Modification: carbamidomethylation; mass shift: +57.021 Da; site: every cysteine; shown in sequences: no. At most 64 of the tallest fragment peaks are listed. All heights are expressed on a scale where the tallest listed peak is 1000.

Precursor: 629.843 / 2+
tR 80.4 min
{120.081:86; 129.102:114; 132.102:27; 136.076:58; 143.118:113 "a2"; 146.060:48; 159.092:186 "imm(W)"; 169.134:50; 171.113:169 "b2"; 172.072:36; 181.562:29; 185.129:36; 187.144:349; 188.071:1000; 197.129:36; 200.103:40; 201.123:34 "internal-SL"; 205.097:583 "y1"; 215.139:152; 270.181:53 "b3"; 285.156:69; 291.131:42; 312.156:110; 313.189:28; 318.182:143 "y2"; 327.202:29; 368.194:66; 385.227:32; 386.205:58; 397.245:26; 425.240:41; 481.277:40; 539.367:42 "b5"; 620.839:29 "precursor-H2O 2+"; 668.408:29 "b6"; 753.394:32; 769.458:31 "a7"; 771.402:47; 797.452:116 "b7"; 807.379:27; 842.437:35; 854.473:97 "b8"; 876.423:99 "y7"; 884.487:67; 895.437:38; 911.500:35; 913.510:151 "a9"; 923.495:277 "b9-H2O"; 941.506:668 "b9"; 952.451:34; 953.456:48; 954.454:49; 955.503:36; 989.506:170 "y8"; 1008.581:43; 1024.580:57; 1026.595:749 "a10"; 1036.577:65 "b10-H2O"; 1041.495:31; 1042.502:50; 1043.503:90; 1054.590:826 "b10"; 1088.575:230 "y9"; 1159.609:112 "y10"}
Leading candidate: VAVLREEGSLW - confident, 99%
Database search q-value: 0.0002
Protein match: Sodium-dependent proline transporter (SLC6A7, Q99884)
Position in protein: 556-566
Precursor neutral mass: 1257.671 Da

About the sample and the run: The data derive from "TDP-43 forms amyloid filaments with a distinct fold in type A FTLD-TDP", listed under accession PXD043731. This one is from Homo sapiens. Proteins were subjected to digestion with chymotrypsin. Acquired on Orbitrap Eclipse with HCD.